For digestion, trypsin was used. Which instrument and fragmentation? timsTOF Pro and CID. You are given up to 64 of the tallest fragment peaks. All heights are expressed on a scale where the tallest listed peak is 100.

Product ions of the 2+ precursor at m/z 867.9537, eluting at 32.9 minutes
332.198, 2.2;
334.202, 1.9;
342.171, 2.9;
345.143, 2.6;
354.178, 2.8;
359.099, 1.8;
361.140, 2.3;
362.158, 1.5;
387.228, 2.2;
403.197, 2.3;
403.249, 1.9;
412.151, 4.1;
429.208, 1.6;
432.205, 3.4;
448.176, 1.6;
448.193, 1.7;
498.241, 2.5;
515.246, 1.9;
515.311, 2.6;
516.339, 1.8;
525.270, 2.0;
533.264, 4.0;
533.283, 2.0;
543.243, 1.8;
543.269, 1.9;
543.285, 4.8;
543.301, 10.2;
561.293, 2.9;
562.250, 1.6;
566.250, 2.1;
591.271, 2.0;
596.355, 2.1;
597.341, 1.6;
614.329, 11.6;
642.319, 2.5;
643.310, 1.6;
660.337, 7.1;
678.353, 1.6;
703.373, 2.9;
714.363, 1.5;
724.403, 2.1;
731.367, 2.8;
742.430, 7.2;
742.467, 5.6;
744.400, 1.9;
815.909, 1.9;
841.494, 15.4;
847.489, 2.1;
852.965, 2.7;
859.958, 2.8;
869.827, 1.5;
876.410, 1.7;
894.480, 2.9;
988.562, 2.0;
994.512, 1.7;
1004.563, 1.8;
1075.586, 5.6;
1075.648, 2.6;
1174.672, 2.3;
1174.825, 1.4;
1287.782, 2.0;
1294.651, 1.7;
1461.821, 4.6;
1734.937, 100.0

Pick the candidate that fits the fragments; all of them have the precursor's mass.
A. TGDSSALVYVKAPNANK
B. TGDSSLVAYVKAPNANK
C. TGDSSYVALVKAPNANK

The answer is B, TGDSSLVAYVKAPNANK.

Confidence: firm
Ions assigned: [(332.198, "y3"), (361.140, "b4"), (387.228, "int SSLV"), (429.208, "y4-NH3"), (448.176, "b5"), (543.243, "b6-H2O"), (543.285, "y5"), (561.293, "b11++"), (614.329, "y6"), (642.319, "b7-H2O"), (660.337, "b7"), (703.373, "a8"), (731.367, "b8"), (742.430, "y7"), (841.494, "y8"), (876.410, "b9-H2O"), (1004.563, "y9"), (1075.586, "y10"), (1174.672, "y11"), (1461.821, "y14")]